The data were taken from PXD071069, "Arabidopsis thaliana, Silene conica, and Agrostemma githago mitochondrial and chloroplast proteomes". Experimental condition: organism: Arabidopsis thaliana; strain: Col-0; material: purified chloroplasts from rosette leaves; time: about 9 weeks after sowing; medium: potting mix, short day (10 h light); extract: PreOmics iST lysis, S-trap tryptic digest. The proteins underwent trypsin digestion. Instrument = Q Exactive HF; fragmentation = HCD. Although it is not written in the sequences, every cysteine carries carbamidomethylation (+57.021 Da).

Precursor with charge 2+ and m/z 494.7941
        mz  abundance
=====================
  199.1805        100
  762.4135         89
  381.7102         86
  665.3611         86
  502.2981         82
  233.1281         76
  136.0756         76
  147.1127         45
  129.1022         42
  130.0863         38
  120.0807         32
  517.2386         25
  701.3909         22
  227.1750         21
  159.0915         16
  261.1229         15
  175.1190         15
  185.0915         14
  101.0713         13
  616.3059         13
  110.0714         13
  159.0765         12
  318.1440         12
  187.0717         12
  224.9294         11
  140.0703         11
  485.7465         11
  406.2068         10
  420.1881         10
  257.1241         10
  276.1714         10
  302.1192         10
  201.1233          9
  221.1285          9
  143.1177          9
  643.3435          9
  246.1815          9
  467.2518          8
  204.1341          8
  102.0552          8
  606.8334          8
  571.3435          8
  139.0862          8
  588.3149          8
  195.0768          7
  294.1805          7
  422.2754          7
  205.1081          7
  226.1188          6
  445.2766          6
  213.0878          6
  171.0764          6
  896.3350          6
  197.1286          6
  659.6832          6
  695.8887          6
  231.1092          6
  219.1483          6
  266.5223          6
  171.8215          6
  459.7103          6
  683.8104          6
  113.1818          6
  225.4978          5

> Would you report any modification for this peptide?
No.

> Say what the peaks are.
101.0713 = imm Q, 129.1022 = y1-H2O, 130.0863 = y1-NH3, 136.0756 = imm Y, 147.1127 = y1, 199.1805 = a2, 227.1750 = b2, 233.1281 = internal PY-CO, 246.1815 = y2, 257.1241 = internal GAQ, 261.1229 = internal PY, 318.1440 = internal PYG, 381.7102 = y7++, 420.1881 = internal YGAQ, 445.2766 = y4, 502.2981 = y5, 517.2386 = internal PYGAQ, 616.3059 = internal PYGAQV, 665.3611 = y6, 762.4135 = y7

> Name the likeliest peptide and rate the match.
ILPYGAQVK
Certainty: confident, 99%

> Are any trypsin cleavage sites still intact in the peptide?
No, none.